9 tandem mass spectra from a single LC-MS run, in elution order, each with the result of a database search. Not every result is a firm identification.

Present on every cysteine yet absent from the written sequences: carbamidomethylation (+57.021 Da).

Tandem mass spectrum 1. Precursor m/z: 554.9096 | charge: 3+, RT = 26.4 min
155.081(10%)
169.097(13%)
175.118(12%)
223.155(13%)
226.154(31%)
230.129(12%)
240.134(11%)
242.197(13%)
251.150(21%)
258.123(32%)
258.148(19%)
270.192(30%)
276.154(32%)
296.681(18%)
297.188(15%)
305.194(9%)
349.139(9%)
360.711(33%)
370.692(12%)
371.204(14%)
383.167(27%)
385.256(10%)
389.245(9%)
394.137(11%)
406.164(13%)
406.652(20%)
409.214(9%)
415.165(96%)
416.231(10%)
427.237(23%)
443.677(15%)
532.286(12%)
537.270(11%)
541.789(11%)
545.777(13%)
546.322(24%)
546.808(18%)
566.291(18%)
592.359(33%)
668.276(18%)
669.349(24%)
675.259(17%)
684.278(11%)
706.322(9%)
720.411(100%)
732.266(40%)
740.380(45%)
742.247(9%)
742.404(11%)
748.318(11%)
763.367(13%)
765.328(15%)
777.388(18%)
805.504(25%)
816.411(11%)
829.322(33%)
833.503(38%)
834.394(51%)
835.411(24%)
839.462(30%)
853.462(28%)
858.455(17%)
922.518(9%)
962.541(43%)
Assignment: APKPDGPGGGPGGSHM(ox)GGN
How sure: 0.90
Precursor mass error: -8.8 ppm; Share of listed intensity explained: 25%
Assignments: 169.10 is b2 | 297.19 is b3 | 383.17 is y9-64^2 | 394.14 is y4 | 406.16 is y9-18^2 | 406.65 is y9-17^2 | 415.17 is y9^2 | 443.68 is y10^2 | 566.29 is b6 | 668.28 is y8-64 | 732.27 is y8 | 765.33 is y9-64 | 777.39 is b9 | 829.32 is y9

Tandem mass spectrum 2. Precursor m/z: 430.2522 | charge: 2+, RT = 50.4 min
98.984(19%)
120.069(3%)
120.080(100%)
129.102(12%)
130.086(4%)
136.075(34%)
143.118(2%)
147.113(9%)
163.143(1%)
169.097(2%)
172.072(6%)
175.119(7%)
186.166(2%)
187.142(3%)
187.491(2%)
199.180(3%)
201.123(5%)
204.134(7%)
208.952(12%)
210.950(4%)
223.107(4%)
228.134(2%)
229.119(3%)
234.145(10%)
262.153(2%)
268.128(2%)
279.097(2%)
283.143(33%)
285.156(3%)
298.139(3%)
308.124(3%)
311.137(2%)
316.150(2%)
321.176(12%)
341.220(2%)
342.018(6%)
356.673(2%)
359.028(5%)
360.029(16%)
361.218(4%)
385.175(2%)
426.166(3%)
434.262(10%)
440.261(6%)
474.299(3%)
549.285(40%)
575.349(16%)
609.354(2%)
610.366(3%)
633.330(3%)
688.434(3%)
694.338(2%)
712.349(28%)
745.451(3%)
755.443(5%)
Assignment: NGLTLVSR
How sure: 0.90
Precursor mass error: -2.9 ppm; Share of listed intensity explained: 10%
Assignments: 172.07 is b2 | 175.12 is y1 | 262.15 is y2 | 268.13 is b3-17 | 285.16 is b3 | 361.22 is y3 | 474.30 is y4 | 575.35 is y5 | 688.43 is y6 | 745.45 is y7

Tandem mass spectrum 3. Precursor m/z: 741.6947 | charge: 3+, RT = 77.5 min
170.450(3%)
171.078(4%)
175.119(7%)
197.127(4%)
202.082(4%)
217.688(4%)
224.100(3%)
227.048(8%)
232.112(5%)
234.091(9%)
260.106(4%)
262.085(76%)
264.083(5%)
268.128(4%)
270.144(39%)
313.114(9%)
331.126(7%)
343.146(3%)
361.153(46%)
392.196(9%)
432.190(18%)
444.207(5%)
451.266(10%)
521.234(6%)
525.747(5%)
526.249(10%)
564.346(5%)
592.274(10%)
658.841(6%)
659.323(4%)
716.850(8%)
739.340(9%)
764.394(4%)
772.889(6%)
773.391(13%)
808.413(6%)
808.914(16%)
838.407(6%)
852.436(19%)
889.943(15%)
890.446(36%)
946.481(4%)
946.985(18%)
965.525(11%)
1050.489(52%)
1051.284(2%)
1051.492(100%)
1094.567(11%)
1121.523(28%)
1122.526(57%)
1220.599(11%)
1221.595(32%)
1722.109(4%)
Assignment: unidentified

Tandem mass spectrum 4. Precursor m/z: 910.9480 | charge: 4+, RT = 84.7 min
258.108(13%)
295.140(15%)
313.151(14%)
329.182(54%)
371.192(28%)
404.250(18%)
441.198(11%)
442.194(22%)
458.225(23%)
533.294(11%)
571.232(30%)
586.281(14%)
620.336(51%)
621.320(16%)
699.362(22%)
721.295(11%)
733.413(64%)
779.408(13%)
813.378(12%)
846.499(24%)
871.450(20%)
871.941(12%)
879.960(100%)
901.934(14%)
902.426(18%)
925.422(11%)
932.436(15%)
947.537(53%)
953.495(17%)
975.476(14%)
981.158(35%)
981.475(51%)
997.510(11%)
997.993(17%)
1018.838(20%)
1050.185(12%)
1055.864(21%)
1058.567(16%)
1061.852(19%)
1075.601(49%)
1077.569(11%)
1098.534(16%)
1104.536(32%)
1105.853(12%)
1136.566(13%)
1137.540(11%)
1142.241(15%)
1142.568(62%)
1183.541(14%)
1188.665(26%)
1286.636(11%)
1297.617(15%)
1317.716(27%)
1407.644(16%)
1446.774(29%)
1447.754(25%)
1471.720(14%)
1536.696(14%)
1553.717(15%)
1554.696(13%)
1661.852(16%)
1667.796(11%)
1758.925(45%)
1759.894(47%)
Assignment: SQIEQLNQQN(deam)HQQASFPSQEELQTIISEKEK
How sure: 0.25
Also possible: SQIEQLN(deam)QQNHQQASFPSQEELQTIISEKEK [0.20]; SQIEQLNQ(deam)QNHQQASFPSQEELQTIISEKEK [0.10]; SQIEQLNQQNHQ(deam)QASFPSQEELQTIISEKEK [0.10]
Positional isomers that this scan does not fully resolve.
Assignments, taking the likeliest candidate: 258.11 is int EQ | 295.14 is int PSQ-18 | 313.15 is int PSQ | 329.18 is b3 | 371.19 is int QIE | 404.25 is y3 | 441.20 is b4-17 | 442.19 is int PSQE | 458.23 is b4 | 533.29 is y4 | 571.23 is int PSQEE | 586.28 is b5 | 620.34 is y5 | 699.36 is b6 | 733.41 is y6 | 779.41 is y13-17^2 | 846.50 is y7 | 871.45 is y15-17^2 | 879.96 is y15^2 | 947.54 is y8 | 953.50 is y16^2 | 981.48 is y25^3 | 1058.57 is y9-17 | 1061.85 is y27^3 | 1075.60 is y9 | 1142.57 is y29^3 | 1188.67 is y10 | 1286.64 is y22^2 | 1317.72 is y11 | 1446.77 is y12 | 1471.72 is y25^2 | 1661.85 is y14 | 1758.93 is y15

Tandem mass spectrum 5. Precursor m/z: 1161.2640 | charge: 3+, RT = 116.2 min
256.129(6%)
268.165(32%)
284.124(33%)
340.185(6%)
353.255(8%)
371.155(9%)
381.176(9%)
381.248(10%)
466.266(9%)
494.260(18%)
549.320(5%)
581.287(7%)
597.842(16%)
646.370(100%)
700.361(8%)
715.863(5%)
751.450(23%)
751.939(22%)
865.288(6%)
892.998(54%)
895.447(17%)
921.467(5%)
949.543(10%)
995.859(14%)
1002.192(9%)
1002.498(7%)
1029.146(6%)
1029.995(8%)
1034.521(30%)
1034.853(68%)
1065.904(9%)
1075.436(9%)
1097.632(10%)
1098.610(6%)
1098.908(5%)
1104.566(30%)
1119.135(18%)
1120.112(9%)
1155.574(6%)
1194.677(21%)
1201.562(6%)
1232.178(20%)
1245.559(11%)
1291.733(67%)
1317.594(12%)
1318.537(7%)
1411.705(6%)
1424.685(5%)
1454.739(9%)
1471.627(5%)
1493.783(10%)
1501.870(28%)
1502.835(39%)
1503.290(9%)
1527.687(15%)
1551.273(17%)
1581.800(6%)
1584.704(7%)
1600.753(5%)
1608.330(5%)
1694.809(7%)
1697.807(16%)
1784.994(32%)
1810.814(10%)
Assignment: GIPLPTGDTS(ph)PEPELLPGEPLPPPKEVINGNVK
How sure: 0.80
Assignments: 256.13 is int PTG | 268.17 is b3 | 284.12 is int PGE | 340.19 is int PEL | 353.26 is a4 | 371.16 is int PTGD | 381.18 is int PGEP | 381.25 is b4 | 466.27 is int PLPTG | 494.26 is int PGEPL | 549.32 is y10^2 | 597.84 is y11^2 | 646.37 is y12^2 | 751.45 is y14^2 | 893.00 is y17^2 | 921.47 is b10-98 | 949.54 is y18^2 | 1097.63 is y10 | 1104.57 is y31^3 | 1119.14 is y21^2 | 1155.57 is precursor-17^3 | 1194.68 is y11 | 1232.18 is y23^2 | 1245.56 is b12 | 1291.73 is y12 | 1471.63 is b14 | 1501.87 is y14 | 1551.27 is y29^2 | 1584.70 is b15 | 1697.81 is b16 | 1784.99 is y17

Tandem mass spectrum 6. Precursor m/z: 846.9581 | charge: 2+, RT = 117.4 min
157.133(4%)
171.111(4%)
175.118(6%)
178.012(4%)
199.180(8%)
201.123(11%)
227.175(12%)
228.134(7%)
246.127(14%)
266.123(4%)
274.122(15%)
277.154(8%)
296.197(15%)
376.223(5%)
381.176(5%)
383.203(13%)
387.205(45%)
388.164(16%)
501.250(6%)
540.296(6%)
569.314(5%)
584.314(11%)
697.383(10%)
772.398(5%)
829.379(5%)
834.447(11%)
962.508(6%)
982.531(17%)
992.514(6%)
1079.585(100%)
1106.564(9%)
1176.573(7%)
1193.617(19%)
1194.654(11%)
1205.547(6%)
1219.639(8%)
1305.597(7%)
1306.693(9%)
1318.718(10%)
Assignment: LLCINPPLFEIHQV
How sure: 0.99
Precursor mass error: -3.1 ppm; Share of listed intensity explained: 61%
Assignments: 199.18 is a2 | 227.18 is b2 | 228.13 is y2-18 | 246.13 is int LC-28 | 266.12 is int HQ | 274.12 is int LC | 383.20 is y3 | 387.21 is b3 | 388.16 is int CIN | 501.25 is int LCIN | 540.30 is y9^2 | 772.40 is y6 | 982.53 is y8 | 1079.59 is y9 | 1193.62 is y10

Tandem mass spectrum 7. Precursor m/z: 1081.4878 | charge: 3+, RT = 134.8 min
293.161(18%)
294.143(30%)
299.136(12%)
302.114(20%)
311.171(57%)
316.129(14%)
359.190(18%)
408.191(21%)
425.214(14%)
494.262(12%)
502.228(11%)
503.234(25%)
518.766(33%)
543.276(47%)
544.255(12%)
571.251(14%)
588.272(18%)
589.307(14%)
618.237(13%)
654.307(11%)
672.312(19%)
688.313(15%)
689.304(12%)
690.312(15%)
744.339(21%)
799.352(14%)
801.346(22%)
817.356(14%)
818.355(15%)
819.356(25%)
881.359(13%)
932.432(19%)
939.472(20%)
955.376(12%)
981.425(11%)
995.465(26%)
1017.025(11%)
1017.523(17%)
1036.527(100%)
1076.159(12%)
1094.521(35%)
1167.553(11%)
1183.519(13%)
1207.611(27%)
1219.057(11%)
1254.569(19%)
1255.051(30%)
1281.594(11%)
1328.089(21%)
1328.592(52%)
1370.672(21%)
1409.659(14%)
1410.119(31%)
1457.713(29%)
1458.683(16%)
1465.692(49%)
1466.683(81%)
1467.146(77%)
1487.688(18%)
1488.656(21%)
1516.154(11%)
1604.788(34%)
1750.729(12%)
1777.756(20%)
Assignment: NPVNYFAEVEQMAFDPSNMPPGIEPSPDK with a sodium ion in place of a proton (+21.982 Da) (unlocalised)
How sure: 0.90
Assignments: 293.16 is b3-18 | 294.14 is b3-17 | 299.14 is int PSN | 311.17 is b3 | 359.19 is y3 | 408.19 is b4-17 | 425.21 is b4 | 494.26 is int PPGIE | 518.77 is y10^2 | 543.28 is y5 | 571.25 is b5-17 | 588.27 is b5 | 654.31 is y6-18 | 672.31 is y6 | 939.47 is y9 | 1036.53 is y10 | 1167.55 is y11 | 1219.06 is y22^2 | 1254.57 is y23^2 | 1281.59 is y12 | 1328.09 is y24^2 | 1328.59 is y24^2 isotope | 1465.69 is y14 | 1466.68 is y14 isotope | 1516.15 is y27^2 | 1777.76 is b15

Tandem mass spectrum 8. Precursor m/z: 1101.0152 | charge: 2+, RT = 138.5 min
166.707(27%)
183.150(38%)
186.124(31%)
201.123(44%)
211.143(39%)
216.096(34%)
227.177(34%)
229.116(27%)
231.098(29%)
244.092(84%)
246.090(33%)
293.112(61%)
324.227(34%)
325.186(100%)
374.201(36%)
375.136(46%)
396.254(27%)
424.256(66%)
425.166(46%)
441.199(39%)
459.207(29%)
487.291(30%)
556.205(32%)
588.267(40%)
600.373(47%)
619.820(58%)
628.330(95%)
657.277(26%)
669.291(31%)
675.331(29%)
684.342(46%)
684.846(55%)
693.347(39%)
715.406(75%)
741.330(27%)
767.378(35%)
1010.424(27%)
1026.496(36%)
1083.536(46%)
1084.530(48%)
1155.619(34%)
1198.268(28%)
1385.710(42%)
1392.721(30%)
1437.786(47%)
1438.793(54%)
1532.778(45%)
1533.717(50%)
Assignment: YPLIIDPSGQATEFIMNEY
How sure: 0.90
Precursor mass error: -10.9 ppm; Share of listed intensity explained: 27%
Assignments: 293.11 is y2-18 | 324.23 is int PLI | 374.20 is b3 | 375.14 is int MNE | 425.17 is y3 | 487.29 is b4 | 556.21 is y4 | 600.37 is b5 | 669.29 is y5 | 715.41 is b6 | 1155.62 is b11 | 1385.71 is b13 | 1532.78 is b14

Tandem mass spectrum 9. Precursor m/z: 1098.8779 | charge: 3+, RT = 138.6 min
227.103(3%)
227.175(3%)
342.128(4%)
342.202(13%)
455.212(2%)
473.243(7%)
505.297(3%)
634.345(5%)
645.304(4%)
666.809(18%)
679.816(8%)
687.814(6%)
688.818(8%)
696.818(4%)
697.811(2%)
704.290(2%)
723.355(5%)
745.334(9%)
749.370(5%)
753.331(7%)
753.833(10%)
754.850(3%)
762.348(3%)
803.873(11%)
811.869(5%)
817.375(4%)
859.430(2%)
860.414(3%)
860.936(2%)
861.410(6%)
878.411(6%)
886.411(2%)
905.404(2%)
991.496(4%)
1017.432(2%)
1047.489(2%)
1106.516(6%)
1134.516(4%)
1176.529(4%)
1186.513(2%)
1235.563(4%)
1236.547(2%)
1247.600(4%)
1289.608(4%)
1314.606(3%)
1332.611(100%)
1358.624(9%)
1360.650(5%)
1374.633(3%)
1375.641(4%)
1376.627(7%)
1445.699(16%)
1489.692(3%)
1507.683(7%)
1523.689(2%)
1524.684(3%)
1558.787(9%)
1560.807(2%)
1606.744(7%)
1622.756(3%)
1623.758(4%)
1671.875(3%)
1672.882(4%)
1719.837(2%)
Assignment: VLEMPYQGEELSM(ox)VILLPEDIEDESTGLK isolated at M+1
How sure: 0.99
Share of listed intensity explained: 66%
Assignments: 227.10 is int PE | 227.18 is int IL | 342.13 is int PED | 342.20 is b3 | 455.21 is int LPED | 473.24 is b4 | 505.30 is y5 | 634.35 is y6 | 666.81 is y12^2 | 704.29 is int PYQGEE | 723.36 is y13^2 | 749.37 is y7 | 860.41 is y8-18 | 861.41 is b7 | 878.41 is y8 | 991.50 is y9 | 1047.49 is b9 | 1106.52 is y10 | 1176.53 is b10 | 1235.56 is y11 | 1289.61 is b11 | 1314.61 is y12-18 | 1332.61 is y12 | 1358.62 is b12-18 | 1376.63 is b12 | 1445.70 is y13 | 1523.69 is b13 | 1524.68 is b13 isotope | 1558.79 is y14 | 1622.76 is b14 | 1623.76 is b14 isotope | 1671.88 is y15 | 1672.88 is y15 isotope

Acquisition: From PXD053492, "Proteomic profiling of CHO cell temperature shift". Sample origin: Cricetulus griseus. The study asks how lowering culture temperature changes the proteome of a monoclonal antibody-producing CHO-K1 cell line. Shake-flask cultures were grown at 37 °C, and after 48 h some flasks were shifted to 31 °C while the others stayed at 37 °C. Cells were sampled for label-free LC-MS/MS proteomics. Sample details: strain: CHO-K1 (monoclonal antibody producing); material: cells; medium: SFM-II; treatment: temperature shift to 31 °C. The proteins were cleaved with trypsin. Instrument = Orbitrap Eclipse; fragmentation = HCD.